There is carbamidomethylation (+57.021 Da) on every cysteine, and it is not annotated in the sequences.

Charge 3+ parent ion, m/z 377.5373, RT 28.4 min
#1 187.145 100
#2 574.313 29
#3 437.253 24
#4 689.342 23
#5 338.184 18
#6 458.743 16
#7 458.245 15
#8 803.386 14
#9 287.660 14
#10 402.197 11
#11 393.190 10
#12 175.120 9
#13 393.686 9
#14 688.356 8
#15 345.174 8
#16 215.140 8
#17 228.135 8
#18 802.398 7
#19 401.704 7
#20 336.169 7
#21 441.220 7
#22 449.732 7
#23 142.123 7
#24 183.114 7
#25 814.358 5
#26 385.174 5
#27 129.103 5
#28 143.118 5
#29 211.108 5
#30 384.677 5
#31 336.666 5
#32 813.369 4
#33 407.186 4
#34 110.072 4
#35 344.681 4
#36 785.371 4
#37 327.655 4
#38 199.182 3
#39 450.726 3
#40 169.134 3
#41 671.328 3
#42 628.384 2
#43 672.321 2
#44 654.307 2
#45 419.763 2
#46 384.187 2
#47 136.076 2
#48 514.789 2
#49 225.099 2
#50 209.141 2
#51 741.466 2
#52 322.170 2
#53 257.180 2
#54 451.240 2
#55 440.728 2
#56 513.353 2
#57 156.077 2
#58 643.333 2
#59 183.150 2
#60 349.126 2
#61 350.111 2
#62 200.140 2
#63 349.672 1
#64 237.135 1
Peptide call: TILNN[Deamidated]HVYR
Estimated probability: 50%
Other candidates: TILN[Deamidated]NHVYR, probability 35%; TILNNHVYR selected as M+1, probability 15%
From protein: Protein O-glucosyltransferase 3 (POGLUT3, Q7Z4H8)
Explained peaks (first sequence): 110.07 -> Imm-H, 136.08 -> Imm-Y, 175.12 -> y1, 187.15 -> a2, 200.14 -> internal LN-CO, 209.14 -> internal HV-CO, 215.14 -> b2, 228.14 -> internal LN, 237.14 -> internal HV, 287.66 -> y4++, 338.18 -> y2, 345.17 -> y5++, 393.69 -> y6-NH3++, 402.20 -> y6++, 437.25 -> y3, 458.74 -> y7++, 574.31 -> y4, 672.32 -> y5-NH3, 689.34 -> y5, 803.39 -> y6

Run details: Taxon: Homo sapiens. Fragmentation was done with HCD.